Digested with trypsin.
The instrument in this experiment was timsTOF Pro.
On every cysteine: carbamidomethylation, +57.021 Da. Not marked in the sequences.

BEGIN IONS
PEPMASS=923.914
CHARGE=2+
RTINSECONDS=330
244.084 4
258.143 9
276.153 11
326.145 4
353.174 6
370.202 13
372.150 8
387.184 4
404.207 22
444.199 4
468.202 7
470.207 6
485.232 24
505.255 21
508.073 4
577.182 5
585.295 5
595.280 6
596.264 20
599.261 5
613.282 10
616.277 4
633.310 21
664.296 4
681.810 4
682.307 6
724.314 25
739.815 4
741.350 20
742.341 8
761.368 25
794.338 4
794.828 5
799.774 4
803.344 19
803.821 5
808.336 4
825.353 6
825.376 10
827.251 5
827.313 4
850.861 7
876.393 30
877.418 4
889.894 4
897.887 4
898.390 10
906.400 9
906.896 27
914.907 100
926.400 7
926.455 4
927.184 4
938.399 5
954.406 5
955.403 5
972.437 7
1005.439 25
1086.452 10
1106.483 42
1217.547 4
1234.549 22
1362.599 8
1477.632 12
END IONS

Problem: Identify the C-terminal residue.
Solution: K (lysine).

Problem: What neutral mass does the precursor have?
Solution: 1845.813 Da [(m/z − 1.00728) × 2].

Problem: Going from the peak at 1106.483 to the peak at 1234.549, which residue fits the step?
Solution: The gap is 128.066, which matches glutamine (Q), residue mass 128.059.

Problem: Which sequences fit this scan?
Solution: QIQDQQTEDQQTQEK
Certainty: confident

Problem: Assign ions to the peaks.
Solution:
- 258.143: y_2-H2O+
- 276.153: y_2+
- 353.174: b_3-NH3+
- 370.202: b_3+
- 372.150: internal-QDQ
- 387.184: y_3-NH3+
- 404.207: y_3+
- 468.202: b_4-NH3+
- 485.232: b_4+
- 505.255: y_4+
- 585.295: a_5+
- 595.280: b_5-H2O+
- 596.264: b_5-NH3+
- 613.282: b_5+
- 616.277: y_5-NH3+
- 633.310: y_5+
- 681.810: y_11++
- 682.307: y_11++ iso1
- 724.314: b_6-NH3+
- 741.350: b_6+
- 761.368: y_6+
- 794.338: y_13-H2O++
- 794.828: y_13-NH3++
- 803.344: y_13++
- 825.376: b_7-NH3+
- 876.393: y_7+
- 914.907: p-H2O++
- 954.406: b_8-NH3+
- 955.403: b_8-NH3+ iso1
- 1005.439: y_8+
- 1086.452: b_9+
- 1106.483: y_9+
- 1234.549: y_10+
- 1362.599: y_11+
- 1477.632: y_12+

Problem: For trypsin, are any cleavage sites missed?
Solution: Zero.

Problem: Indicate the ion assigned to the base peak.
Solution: At m/z 914.907 the ion is p-H2O++, which denotes the whole peptide after loss of water.

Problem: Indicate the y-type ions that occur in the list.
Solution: y2, y3, y4, y5, y6, y7, y8, y9, y10, y11, y12 and y13.